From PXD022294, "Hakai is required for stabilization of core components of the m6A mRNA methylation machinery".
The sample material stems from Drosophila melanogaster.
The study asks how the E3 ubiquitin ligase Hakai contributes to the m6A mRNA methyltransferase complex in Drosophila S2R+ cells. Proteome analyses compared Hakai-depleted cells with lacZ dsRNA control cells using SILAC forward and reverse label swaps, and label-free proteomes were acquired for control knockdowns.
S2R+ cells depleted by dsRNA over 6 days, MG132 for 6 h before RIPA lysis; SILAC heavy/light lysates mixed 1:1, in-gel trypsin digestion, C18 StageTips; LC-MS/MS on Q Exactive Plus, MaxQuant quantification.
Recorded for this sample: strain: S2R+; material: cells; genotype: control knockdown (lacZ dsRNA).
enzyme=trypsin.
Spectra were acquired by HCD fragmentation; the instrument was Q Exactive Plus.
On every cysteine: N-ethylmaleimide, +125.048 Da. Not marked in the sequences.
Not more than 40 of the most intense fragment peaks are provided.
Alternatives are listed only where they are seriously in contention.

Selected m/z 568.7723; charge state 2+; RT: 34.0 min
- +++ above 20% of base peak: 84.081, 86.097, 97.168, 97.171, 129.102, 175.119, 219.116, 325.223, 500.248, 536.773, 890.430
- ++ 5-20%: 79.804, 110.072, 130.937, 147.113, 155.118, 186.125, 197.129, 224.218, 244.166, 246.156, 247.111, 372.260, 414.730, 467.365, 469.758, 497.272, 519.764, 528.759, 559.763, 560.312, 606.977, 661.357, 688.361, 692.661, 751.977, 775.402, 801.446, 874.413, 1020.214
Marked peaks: 175.119 = y1 +R | 246.156 = y2 +A | 560.312 = y5 +SNI | 661.357 = y6 +T | 775.402 = y7 +N | 890.430 = y8 +D | 247.111 = b2 +M(+15.99)V | 219.116 = a2 | 536.773 = prec-CH4SO²⁺ | 559.763 = prec-H2O²⁺ | 86.097 = immonium L/I
What it could be:
* M(+15.99)VDNTSNIAR: very strong, 99%
Elemental formula: C44H77N15O18S; Monoisotopic mass: 1135.5292 Da; Mass error: +0.8 ppm; Intensity explained: 35%; Bond coverage: 6 of 9; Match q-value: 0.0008; Source protein: Vinculin (Vinc, O46037); Protein positions: 635-644; Measured neutral mass: 1135.530 Da